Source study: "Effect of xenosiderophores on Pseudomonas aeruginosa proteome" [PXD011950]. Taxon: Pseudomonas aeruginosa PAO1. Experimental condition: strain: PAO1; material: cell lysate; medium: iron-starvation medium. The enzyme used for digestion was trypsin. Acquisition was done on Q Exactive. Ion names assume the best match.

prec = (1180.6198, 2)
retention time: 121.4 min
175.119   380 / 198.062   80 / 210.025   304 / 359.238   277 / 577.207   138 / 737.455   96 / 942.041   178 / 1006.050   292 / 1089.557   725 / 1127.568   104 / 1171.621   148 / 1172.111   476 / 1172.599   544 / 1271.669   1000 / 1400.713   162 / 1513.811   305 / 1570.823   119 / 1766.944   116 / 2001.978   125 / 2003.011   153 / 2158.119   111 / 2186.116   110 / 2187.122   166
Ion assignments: {"y1+ +R": 175.119, "y3+ +AL": 359.238, "y12+": 1271.669, "y13+ +E": 1400.713, "y14+ +I": 1513.811, "y18++": 1006.050, "b9+": 1089.557, "b18+": 2001.978, "b20+ +AL": 2186.116, "a20+": 2158.119, "parent-H2O++": 1171.621, "parent-NH3++": 1172.111, "b20+ 13C": 2187.122}
Candidate: YGEEVLRIEPMLSAGQVEALR (high)
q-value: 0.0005; From protein: L-ornithine N(5)-monooxygenase (pvdA, Q51548); Position in protein: 126-146; Taxon: Pseudomonas aeruginosa; Neutral mass: 2359.225 Da